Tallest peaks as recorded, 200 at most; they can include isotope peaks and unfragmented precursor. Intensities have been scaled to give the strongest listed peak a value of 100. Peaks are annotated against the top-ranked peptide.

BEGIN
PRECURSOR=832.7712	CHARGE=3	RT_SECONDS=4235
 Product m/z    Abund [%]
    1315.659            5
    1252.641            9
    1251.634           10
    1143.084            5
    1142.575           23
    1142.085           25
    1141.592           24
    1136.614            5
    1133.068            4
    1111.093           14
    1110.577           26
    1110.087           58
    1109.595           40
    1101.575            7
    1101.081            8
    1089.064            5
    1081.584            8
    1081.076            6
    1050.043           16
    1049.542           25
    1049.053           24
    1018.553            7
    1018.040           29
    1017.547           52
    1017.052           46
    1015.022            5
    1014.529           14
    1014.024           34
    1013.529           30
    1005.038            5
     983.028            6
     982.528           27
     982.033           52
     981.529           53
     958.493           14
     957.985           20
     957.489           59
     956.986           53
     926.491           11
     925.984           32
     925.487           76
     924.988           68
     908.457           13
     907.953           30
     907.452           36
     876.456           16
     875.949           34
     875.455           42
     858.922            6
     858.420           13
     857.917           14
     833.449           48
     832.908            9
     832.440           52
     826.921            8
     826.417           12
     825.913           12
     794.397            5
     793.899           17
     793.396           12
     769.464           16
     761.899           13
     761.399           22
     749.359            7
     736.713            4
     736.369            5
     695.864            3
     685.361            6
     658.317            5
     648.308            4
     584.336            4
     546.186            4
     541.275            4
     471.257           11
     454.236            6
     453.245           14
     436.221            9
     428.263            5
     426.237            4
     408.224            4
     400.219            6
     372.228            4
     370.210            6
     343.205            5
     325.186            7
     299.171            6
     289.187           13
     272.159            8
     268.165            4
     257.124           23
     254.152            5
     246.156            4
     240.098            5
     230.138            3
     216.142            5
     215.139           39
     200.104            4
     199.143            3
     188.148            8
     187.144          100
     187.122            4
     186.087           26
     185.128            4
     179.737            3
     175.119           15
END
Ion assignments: 175.119 -> y1, 185.128 -> int. AI, 186.087 -> int. GQ, 187.144 -> a2, 188.148 -> a2 isotope, 199.143 -> int. VV, 200.104 -> int. QA, 215.139 -> b2, 216.142 -> b2 isotope, 246.156 -> y2, 254.152 -> b3-H2O, 257.124 -> int. GQA, 272.159 -> b3, 299.171 -> int. LGQ, 370.210 -> int. LGQA, 400.219 -> b4, 428.263 -> y4-CH4SO, 453.245 -> b5-H2O, 471.257 -> b5, 584.336 -> b6, 658.317 -> y14++, 685.361 -> y7-CH4SO, 736.369 -> y15++, 749.359 -> y7, 761.399 -> y23+++, 793.396 -> y16++, 793.899 -> y16++ isotope, 794.397 -> y16++ 2nd isotope, 857.917 -> y17++, 858.420 -> y17++ isotope, 858.922 -> y17++ 2nd isotope, 875.455 -> y18-CH4SO++, 875.949 -> y18-CH4SO++ isotope, 876.456 -> y18-CH4SO++ 2nd isotope, 907.452 -> y18++, 907.953 -> y18++ isotope, 908.457 -> y18++ 2nd isotope, 924.988 -> y19-CH4SO++, 925.487 -> y19-CH4SO++ isotope, 925.984 -> y19-CH4SO++ 2nd isotope, 926.491 -> y19-CH4SO++ 3rd isotope, 956.986 -> y19++, 957.489 -> y19++ isotope, 957.985 -> y19++ 2nd isotope, 958.493 -> y19++ 3rd isotope, 981.529 -> y20-CH4SO++, 982.033 -> y20-CH4SO++ isotope, 982.528 -> y20-CH4SO++ 2nd isotope, 983.028 -> y20-CH4SO++ 3rd isotope, 1013.529 -> y20++, 1014.024 -> y20++ isotope, 1014.529 -> y20++ 2nd isotope, 1015.022 -> y20++ 3rd isotope, 1017.052 -> y21-CH4SO++, 1017.547 -> y21-CH4SO++ isotope, 1018.040 -> y21-CH4SO++ 2nd isotope, 1049.053 -> y21++, 1109.595 -> y23-CH4SO++, 1110.087 -> y23-CH4SO++ isotope, 1133.068 -> y23-NH3++, 1141.592 -> y23++, 1142.085 -> y23++ isotope
ID: TLGQAIVVENRPGAGGNIGAEM(+15.99)VAR (0.99)
Calculated monoisotopic mass: 2495.2915 Da; Bonds covered: 13 of 24; From protein: Extra-cytoplasmic solute receptor (bugT, Q1LDN8); Protein's organism: Cupriavidus metallidurans; Neutral mass: 2495.292 Da

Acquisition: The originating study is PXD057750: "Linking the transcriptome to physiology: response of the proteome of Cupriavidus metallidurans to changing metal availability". Species of origin: Cupriavidus metallidurans CH34. Proteins were subjected to digestion with trypsin. The mass spectrometer used was Orbitrap Exploris 480, with HCD as the fragmentation method.